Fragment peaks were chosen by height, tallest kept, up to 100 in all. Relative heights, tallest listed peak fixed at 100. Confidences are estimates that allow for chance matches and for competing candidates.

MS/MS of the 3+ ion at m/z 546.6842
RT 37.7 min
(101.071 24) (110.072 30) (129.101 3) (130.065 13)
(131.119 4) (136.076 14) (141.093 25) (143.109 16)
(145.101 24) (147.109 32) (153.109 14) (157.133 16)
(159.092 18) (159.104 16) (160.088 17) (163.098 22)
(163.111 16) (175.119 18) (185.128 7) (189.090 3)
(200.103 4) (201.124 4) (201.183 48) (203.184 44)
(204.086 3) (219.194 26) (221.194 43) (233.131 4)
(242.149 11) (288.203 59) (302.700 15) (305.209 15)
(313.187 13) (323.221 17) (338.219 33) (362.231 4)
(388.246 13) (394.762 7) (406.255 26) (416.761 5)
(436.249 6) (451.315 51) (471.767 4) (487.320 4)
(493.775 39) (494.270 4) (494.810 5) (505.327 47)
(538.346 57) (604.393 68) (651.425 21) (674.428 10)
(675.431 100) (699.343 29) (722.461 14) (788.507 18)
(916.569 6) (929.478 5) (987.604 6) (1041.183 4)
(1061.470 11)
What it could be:
#1 (itraq8)-TVVALQALSK(itraq8) (99%)
Modified residues: an iTRAQ 8-plex tag on the N-terminus and an iTRAQ 8-plex tag on K10
Precursor mass error: -1.8 ppm
Intensity explained: 38%
Cleavages seen: 9 of 9
Termini: one end was not made by the enzyme
Peaks accounted for:
* 101.071 = immonium Q
* 305.209 = tag ion
* 313.187 = internal ALQ
* 406.255 = b1
* 416.761 = y5-H2O^2
* 451.315 = y1
* 487.320 = b2-H2O
* 505.327 = b2
* 538.346 = y2
* 604.393 = b3
* 651.425 = y3
* 675.431 = b4
* 722.461 = y4
* 788.507 = b5
* 916.569 = b6
* 987.604 = b7

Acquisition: Plasma/serum diluted in PBS, differential centrifugation, ultracentrifugation at 160,000 x g with 0.22 µm filtration to isolate sEVs; trypsin digestion, iTRAQ 8-plex labelling, two-dimensional LC, Q Exactive Orbitrap DDA top 20. Recorded for this sample: organism: Mus musculus; strain: C57BL/6; material: circulating small extracellular vesicles from blood; extract: ultracentrifugation-purified small extracellular vesicles, tryptic peptides; diet: control diet and high fat diet samples mixed (iTRAQ). For digestion, trypsin was used. The experiment used Q Exactive as its mass spectrometer.